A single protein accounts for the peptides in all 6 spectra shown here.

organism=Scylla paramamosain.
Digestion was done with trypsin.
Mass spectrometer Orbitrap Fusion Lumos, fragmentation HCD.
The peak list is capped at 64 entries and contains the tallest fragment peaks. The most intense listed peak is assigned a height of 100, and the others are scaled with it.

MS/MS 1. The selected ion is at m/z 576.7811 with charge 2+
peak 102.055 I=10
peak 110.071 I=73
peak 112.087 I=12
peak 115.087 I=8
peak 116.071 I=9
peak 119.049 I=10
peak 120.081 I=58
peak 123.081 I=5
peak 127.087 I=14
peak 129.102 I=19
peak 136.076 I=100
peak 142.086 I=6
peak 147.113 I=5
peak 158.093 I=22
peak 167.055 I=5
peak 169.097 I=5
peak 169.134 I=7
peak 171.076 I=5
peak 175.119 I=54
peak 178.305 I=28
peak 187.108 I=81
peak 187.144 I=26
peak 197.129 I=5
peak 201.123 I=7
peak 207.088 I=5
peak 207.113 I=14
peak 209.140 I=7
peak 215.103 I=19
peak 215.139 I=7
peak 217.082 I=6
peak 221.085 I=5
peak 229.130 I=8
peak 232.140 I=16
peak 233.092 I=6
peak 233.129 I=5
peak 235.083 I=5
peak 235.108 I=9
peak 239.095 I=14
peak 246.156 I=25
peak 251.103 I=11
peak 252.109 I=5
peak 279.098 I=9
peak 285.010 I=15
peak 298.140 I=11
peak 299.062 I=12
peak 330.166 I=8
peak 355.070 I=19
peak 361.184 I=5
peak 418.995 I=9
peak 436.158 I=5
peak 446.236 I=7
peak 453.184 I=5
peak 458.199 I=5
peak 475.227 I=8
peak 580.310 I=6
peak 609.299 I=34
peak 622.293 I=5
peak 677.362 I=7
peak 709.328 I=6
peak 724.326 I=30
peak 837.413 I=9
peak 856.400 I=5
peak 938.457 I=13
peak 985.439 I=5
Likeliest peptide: DVTLDYAEAR
Estimated probability: 99%
Labelled peaks:
y1	175.119
y2	246.156
y4	446.236
y5	609.299
y6	724.326
y7	837.413
y8	938.457
b2	215.103
y1-NH3	158.093
y2-NH3	229.130
b3-H2O	298.140
a2	187.108
internal TL-CO	187.144
internal TL-H2O	197.129
internal VT	201.123
internal YA-CO	207.113
internal TL	215.139
internal YA	235.108
internal TLD	330.166
immonium E	102.055
immonium R-NH3	112.087
immonium Y	136.076
Looks chimeric with: YDNNHVEFSFNEGR (3+, m/z 576.59): y2 232.140, b2 279.098, y3 361.184, y4 475.227, y5 622.293, y6 709.328, y7 856.400, y8 985.439

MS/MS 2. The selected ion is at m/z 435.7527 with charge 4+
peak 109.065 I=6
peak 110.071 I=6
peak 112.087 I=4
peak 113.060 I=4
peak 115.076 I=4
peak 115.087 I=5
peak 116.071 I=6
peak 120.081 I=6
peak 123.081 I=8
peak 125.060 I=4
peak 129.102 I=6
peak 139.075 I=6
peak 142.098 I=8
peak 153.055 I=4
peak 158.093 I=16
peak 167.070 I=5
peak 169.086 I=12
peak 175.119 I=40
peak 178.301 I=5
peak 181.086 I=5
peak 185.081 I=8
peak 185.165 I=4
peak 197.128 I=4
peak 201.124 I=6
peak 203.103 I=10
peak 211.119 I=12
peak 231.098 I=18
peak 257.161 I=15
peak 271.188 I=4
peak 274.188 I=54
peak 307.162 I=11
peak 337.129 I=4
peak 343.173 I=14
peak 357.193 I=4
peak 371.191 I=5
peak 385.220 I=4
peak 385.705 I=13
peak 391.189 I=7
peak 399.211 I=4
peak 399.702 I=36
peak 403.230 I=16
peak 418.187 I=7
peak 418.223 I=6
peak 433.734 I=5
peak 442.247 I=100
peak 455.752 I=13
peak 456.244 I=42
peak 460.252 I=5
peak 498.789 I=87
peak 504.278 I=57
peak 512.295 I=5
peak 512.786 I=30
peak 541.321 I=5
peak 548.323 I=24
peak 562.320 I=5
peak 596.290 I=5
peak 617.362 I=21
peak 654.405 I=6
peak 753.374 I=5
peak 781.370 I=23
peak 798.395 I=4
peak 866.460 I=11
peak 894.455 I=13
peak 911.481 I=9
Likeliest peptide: ARDNRQGLLVITEVR
Estimated probability: 99%
Labelled peaks:
y1	175.119
y2	274.188
y3	403.230
y4	504.278
y5	617.362
b3	343.173
b5++	307.162
b6++	371.191
b7	798.395
b7++	399.702
b8	911.481
b8++	456.244
b9++	512.786
b10++	562.320
y1-NH3	158.093
y2-NH3	257.161
y3-H2O	385.220
b2-NH3	211.119
b5-NH3	596.290
b7-NH3	781.370
b7-NH3++	391.189
b8-NH3	894.455
internal TE-CO	203.103
internal TE	231.098
internal NRQ	399.211
immonium R-NH3	112.087

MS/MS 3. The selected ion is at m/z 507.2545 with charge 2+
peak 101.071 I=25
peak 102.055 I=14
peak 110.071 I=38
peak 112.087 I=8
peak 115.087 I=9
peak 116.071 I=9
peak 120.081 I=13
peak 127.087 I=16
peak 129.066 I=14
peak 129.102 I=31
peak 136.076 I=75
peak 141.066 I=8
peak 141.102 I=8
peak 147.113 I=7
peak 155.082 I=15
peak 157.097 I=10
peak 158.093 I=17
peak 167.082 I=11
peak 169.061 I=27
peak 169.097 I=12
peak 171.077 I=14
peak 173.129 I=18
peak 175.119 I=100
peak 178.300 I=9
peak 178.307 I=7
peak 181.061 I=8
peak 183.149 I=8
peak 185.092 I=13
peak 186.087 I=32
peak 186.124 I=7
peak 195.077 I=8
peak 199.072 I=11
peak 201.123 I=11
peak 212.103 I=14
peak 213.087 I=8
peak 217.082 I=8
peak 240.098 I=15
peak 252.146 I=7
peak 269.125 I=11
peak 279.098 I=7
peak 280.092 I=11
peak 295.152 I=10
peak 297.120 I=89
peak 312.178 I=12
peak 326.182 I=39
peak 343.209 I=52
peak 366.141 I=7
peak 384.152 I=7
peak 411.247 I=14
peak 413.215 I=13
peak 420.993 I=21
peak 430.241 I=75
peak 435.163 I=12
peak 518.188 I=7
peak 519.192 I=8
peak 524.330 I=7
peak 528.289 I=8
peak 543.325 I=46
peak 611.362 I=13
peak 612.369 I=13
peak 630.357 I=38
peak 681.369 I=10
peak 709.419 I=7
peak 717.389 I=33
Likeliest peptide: [-17.0265]-QGQSSLSPAR
Estimated probability: 99%
Labelled peaks:
y1	175.119
y3	343.209
y4	430.241
y5	543.325
y6	630.357
y7	717.389
b2	169.061
b3	297.120
b4	384.152
y1-NH3	158.093
y3-NH3	326.182
y4-NH3	413.215
b3-NH3	280.092
b4-H2O	366.141
a2	141.066
a3	269.125
internal PA-CO	141.102
internal SP-CO	157.097
internal SP-H2O	167.082
internal PA	169.097
internal SL-CO	173.129
internal SP	185.092
internal GQ	186.087
internal SL	201.123
immonium Q	101.071
immonium R-NH3	112.087

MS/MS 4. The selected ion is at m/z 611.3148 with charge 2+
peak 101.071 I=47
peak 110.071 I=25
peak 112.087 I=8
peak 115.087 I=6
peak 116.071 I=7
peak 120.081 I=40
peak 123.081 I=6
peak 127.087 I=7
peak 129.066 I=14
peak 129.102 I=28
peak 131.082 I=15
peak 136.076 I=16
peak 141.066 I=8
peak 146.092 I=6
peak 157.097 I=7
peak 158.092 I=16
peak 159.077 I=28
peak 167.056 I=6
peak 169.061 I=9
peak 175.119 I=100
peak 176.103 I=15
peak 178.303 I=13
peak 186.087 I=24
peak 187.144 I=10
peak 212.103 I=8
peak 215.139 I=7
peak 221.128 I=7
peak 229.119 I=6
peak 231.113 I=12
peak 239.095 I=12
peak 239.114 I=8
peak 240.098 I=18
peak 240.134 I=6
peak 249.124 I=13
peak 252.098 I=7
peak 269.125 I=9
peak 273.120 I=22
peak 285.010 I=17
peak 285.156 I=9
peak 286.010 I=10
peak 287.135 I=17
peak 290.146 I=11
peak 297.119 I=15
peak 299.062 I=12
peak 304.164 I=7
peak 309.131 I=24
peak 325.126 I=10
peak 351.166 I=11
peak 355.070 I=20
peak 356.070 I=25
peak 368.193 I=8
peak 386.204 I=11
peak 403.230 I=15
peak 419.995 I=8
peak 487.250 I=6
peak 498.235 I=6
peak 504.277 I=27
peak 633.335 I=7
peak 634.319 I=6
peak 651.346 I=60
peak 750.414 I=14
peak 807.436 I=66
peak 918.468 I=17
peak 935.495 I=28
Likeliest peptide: TGQQGVFTLDR
Estimated probability: 99%
Labelled peaks:
y1	175.119
y2	290.146
y3	403.230
y4	504.277
y5	651.346
y6	750.414
y7	807.436
y8	935.495
b2	159.077
b3	287.135
y1-NH3	158.092
y2-NH3	273.120
y3-NH3	386.204
y4-NH3	487.250
y5-H2O	633.335
y5-NH3	634.319
y8-NH3	918.468
b2-H2O	141.066
b3-H2O	269.125
a2	131.082
internal GV-CO	129.102
internal GV	157.097
internal GQ	186.087
internal TL-CO	187.144
internal TL	215.139
internal FT-CO	221.128
internal LD	229.119
internal FT-H2O	231.113
internal FT	249.124
internal QGV	285.156
internal GVF	304.164
immonium Q	101.071
immonium R-NH3	112.087
immonium F	120.081

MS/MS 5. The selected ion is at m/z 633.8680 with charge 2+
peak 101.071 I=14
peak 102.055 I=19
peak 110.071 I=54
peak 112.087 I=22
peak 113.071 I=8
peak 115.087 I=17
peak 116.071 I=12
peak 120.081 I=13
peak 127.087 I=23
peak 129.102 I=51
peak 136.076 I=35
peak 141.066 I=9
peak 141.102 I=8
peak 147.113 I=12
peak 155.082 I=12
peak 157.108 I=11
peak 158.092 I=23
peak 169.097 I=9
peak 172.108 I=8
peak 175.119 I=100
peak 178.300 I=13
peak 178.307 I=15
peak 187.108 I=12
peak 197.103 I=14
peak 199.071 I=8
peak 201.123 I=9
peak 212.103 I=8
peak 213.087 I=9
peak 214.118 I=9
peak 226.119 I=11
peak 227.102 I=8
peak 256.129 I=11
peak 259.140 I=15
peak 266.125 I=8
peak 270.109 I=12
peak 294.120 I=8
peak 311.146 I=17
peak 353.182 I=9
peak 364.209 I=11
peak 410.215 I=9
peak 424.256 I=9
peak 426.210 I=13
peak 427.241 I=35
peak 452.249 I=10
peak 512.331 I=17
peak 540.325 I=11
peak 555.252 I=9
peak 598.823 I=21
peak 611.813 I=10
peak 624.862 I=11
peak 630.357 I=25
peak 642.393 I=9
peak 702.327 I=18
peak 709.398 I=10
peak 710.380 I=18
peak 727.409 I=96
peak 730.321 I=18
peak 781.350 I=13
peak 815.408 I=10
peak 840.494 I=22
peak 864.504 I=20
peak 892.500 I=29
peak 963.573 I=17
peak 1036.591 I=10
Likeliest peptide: VNGRLPPSAVTR
Estimated probability: 99%
Labelled peaks:
y1	175.119
y6	630.357
y7	727.409
y7++	364.209
y8	840.494
b2	214.118
b4	427.241
b5	540.325
b9	892.500
y1-H2O	157.108
y1-NH3	158.092
y2-NH3	259.140
y7-H2O	709.398
y7-NH3	710.380
y10-NH3	1036.591
b4-NH3	410.215
a5	512.331
a9	864.504
p-H2O++	624.862
internal PSA	256.129
internal PPSA	353.182
internal PPSAV	452.249
immonium R-NH3	112.087

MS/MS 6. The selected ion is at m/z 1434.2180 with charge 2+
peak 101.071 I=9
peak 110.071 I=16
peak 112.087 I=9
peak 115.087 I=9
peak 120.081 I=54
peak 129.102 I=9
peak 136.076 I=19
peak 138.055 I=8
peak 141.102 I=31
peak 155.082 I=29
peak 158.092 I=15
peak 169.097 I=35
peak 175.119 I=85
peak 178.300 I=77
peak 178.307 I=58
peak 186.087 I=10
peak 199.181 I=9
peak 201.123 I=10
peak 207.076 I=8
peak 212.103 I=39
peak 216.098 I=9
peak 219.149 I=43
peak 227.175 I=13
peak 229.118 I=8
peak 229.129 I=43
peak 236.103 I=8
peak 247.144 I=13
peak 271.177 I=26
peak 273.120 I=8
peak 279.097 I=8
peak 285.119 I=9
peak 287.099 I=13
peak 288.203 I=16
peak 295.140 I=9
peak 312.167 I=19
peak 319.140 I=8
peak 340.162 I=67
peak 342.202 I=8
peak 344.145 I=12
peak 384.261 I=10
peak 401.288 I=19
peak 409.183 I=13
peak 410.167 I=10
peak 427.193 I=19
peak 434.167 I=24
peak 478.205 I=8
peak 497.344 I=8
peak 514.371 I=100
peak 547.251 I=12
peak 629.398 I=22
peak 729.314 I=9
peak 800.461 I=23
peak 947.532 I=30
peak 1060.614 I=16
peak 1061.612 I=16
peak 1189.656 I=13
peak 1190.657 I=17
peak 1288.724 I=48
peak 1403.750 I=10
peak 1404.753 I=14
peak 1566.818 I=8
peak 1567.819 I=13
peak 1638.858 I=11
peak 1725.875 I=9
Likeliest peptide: FVPAPGGQSSTNSAYDVEIFGNDILLR
Estimated probability: 99%
Labelled peaks:
y1	175.119
y2	288.203
y3	401.288
y4	514.371
y5	629.398
y7	800.461
y8	947.532
y9	1060.614
y10	1189.656
y11	1288.724
y12	1403.750
y13	1566.818
b2	247.144
y1-NH3	158.092
y2-NH3	271.177
y3-NH3	384.261
y4-NH3	497.344
a2	219.149
internal PA-CO	141.102
internal PG	155.082
internal PA	169.097
internal GQ	186.087
internal IL-CO	199.181
internal VE-CO	201.123
internal PGG	212.103
internal QS	216.098
internal IL	227.175
internal VE	229.118
internal GQS	273.120
internal YD	279.097
internal GND	287.099
internal FGN	319.140
internal PGGQ	340.162
internal VEI	342.202
internal DVE	344.145
internal PGGQS	427.193
internal FGND	434.167
immonium Q	101.071
immonium R-NH3	112.087
immonium F	120.081
immonium Y	136.076
y9 isotope	1061.612
y10 isotope	1190.657
y12 isotope	1404.753
y13 isotope	1567.819

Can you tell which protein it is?
Basement membrane-specific heparan sulfate proteoglycan core protein (O3P69_003490, A0AAW0UMJ9).